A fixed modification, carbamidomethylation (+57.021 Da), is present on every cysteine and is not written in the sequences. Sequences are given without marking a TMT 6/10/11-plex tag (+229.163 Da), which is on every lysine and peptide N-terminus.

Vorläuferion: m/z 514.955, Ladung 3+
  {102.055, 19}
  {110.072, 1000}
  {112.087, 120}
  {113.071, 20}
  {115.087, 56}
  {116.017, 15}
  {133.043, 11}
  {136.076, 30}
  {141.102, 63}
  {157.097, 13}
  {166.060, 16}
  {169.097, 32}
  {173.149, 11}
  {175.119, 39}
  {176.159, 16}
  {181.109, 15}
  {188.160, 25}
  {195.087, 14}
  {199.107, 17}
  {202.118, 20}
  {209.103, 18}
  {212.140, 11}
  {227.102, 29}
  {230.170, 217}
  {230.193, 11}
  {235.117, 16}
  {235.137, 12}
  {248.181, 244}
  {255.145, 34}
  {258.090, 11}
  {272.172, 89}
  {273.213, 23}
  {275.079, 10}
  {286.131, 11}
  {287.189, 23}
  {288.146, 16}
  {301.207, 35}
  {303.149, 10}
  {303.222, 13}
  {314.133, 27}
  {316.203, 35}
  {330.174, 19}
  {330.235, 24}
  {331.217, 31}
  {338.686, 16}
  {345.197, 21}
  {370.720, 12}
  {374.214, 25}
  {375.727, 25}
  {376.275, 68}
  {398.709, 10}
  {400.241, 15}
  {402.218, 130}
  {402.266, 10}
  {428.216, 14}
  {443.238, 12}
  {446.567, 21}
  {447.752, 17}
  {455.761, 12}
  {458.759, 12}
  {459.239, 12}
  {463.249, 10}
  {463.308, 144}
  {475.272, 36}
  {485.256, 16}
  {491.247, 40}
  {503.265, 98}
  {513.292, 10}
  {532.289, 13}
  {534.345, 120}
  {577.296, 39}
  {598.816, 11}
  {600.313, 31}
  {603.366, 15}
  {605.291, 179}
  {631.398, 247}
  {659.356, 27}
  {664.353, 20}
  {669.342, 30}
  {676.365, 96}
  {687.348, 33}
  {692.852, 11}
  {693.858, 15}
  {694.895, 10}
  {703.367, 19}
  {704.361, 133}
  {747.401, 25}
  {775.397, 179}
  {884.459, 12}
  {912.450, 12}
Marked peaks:
* 376.275 = y1
* 463.308 = y2
* 534.345 = y3
* 631.398 = y4
* 316.203 = y4(2+)
* 331.217 = b1
* 491.247 = b2
* 605.291 = b3
* 704.361 = b4
* 775.397 = b5
* 912.450 = b6
* 375.727 = y5-18(2+)
* 303.222 = a1
* 463.249 = a2
* 577.296 = a3
* 676.365 = a4
* 747.401 = a5
* 884.459 = a6
* 141.102 = internal-PA-28
* 169.097 = internal-PA
* 181.109 = internal-AH-28
* 209.103 = internal-AH
* 235.117 = internal-HP
* 275.079 = internal-CN
* 110.072 = immonium H
* 133.043 = immonium C(cam)
* 230.170 = tag ion
Top hit: TCNVAHPASK, confident
Modifications: only the fixed ones
Termini: one end was not made by the enzyme
Residues the ladder does not order: none

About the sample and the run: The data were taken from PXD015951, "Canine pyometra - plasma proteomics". Species of origin: Canis lupus familiaris. Recorded for this sample: material: blood plasma. The peptides result from digestion with trypsin. Recorded on Q Exactive Plus.